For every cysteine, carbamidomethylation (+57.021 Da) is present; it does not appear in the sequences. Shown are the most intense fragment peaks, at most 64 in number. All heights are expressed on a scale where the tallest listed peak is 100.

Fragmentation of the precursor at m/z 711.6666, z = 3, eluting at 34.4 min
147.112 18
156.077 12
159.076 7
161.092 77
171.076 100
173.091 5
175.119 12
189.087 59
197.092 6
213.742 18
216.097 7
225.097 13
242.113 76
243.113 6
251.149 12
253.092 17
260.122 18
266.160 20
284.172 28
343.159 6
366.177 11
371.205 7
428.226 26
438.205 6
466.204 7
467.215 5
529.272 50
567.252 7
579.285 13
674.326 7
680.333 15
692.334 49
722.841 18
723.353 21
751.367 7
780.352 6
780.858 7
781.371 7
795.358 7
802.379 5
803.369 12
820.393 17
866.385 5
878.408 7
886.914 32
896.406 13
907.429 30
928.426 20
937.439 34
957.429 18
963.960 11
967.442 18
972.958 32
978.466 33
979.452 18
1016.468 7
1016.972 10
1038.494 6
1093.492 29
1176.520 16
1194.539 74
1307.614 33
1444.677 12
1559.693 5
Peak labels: 147.11 (y1), 284.17 (y2), 371.21 (y3), 428.23 (y4), 529.27 (y5), 692.33 (y6), 820.39 (y7), 907.43 (y8), 978.47 (y9), 1093.49 (y10), 1194.54 (y11), 1307.61 (y12), 1444.68 (y13), 722.84 (y13^2), 1559.69 (y14), 780.35 (y14^2), 886.91 (y17^2), 937.44 (y18^2), 972.96 (y19^2), 1016.47 (y20^2), 189.09 (b2), 260.12 (b3), 266.16 (y2-H2O), 674.33 (y6-H2O), 802.38 (y7-H2O), 803.37 (y7-NH3), 1176.52 (y11-H2O), 878.41 (y17-NH3^2), 928.43 (y18-H2O^2), 963.96 (y19-H2O^2), 171.08 (b2-H2O), 242.11 (b3-H2O), 343.16 (b4-H2O), 161.09 (a2), 159.08 (SA internal), 173.09 (AT internal), 216.10 (SQ internal), 225.10 (SH internal), 251.15 (HL internal), 253.09 (DH internal), 366.18 (DHL internal), 780.86 (y14^2 M+1), 1016.97 (y20^2 M+1)
Possible sequences: {"TSATGGVDHLTDASQYTGSHK": "99%"}
Modifications: none; Formula: C88H137N27O35; Precursor mass error: +0.4 ppm; Explained intensity: 82%; Backbone bonds with an ion: 18 of 20; Neutral mass: 2131.978 Da; Residues whose order the peaks leave open: G5-V7

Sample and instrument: Taxonomy: Dreissena polymorpha. Proteolytic enzyme: trypsin. The measurements were made on Q Exactive.